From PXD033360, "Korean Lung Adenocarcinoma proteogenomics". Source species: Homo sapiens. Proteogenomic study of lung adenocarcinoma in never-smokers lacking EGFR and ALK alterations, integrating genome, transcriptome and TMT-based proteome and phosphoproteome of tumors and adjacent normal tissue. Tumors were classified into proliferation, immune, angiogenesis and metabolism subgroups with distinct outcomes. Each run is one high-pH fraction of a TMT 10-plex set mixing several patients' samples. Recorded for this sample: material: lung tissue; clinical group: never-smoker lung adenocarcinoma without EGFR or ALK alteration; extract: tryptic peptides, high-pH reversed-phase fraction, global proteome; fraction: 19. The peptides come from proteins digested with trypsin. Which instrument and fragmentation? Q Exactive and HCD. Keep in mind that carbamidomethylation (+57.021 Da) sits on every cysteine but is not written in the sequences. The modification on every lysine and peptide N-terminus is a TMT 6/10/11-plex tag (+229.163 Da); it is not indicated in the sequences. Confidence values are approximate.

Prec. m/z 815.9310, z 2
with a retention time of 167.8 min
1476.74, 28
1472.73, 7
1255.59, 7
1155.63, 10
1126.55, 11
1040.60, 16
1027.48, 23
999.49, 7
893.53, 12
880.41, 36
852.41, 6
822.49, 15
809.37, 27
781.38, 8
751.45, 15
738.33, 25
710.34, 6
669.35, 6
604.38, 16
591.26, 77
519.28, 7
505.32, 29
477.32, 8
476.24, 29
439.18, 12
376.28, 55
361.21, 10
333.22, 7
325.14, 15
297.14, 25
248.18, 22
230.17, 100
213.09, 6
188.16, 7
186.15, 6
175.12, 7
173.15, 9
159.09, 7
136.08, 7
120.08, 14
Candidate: MDDFAAFVEK
Assignment confidence: very strong
Modified residues: only the fixed ones | Molecular formula: C69[13C]8H117N13[15N]2O21S | Theoretical neutral mass: 1629.8478 Da | Precursor mass error: -0.2 ppm | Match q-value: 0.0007 | Protein match: Albumin (ALB, P02768) | Protein's organism: Homo sapiens | Precursor neutral mass: 1629.847 Da | Termini: one end was not made by the enzyme | Residues whose order the peaks leave open: none
Fragment ions: 120.08 imm F, 230.17 cleaved tag, 333.22 a1, 361.21 b1, 376.28 y1, 476.24 b2, 505.32 y2, 591.26 b3, 604.38 y3, 710.34 a4, 738.33 b4, 751.45 y4, 781.38 a5, 809.37 b5, 822.49 y5, 852.41 a6, 880.41 b6, 893.53 y6, 999.49 a7, 1027.48 b7, 1040.60 y7, 1126.55 b8, 1155.63 y8, 1255.59 b9